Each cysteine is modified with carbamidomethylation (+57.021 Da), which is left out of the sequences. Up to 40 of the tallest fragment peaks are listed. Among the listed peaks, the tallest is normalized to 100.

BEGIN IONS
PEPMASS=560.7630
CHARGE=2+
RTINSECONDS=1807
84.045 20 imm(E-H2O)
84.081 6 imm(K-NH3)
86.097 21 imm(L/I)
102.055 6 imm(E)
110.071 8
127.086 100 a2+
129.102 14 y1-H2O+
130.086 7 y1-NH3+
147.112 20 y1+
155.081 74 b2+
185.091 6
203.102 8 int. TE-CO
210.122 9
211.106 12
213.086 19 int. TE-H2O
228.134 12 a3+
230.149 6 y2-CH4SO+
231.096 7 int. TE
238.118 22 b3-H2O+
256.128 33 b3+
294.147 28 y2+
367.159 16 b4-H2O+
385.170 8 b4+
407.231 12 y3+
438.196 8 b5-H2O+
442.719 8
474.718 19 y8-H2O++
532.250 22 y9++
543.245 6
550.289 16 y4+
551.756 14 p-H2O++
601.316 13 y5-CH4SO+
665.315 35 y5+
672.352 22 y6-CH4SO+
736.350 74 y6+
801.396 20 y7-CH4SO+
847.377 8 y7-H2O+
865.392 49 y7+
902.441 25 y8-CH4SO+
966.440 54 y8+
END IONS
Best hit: GPTEADE(me)LM(ox)K (85%); else none of these (15%)
Modifications: methylation on E7 and oxidation on M9; Elemental formula: C46H77N11O19S; Theoretical neutral mass: 1119.5118 Da; Precursor error: -0.3 ppm; Bonds covered: 9 of 9; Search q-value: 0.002; Protein: Glucose-6-phosphate 1-dehydrogenase (G6PD, P11413); Position in protein: 488-497; Taxon: Homo sapiens; Measured neutral mass: 1119.511 Da

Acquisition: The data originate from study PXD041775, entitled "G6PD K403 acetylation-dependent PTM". In terms of species, the sample is from Homo sapiens. Conditions of this sample: strain: HEK293T; material: immunoprecipitated Flag-tagged G6PD (gel band); extract: anti-Flag immunoprecipitation, in-gel tryptic digest. Digestion protease: trypsin. Mass spectrometer Q Exactive, fragmentation HCD.